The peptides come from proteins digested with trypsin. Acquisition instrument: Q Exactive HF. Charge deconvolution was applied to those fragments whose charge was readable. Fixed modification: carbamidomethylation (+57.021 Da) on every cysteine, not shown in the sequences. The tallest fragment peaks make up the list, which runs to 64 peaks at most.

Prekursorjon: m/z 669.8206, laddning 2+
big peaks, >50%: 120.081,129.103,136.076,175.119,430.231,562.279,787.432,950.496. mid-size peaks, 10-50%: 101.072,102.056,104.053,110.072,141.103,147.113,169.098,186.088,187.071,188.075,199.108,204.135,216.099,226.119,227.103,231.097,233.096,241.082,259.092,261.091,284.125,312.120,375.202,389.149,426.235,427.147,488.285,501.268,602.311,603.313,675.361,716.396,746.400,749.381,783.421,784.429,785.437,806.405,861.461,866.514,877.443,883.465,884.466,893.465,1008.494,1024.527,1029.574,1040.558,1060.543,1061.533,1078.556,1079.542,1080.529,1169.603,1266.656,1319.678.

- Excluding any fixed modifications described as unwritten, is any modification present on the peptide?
  None.

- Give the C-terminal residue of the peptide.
  Arginine, R.

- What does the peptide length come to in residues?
  It has 11 residues.

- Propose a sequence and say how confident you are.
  {"MEQYALDAIER": 0.99}

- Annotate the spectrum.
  {"101.072": "Imm-Q", "102.056": "Imm-E", "104.053": "Imm-M", "136.076": "Imm-Y", "175.119": "y1", "233.096": "a2", "261.091": "b2", "389.149": "b3", "488.285": "y4", "603.313": "y5", "716.396": "y6", "787.432": "y7", "950.496": "y8", "1060.543": "y9-H2O", "1061.533": "y9-NH3", "1078.556": "y9"}

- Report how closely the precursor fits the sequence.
  The calculated m/z equals 669.8216; accordingly, the error equals -1.4 ppm.

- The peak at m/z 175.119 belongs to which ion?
  The peak at m/z 175.119 comes from y1, that is, the last residue (R), charge 1+.

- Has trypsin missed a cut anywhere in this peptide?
  None present.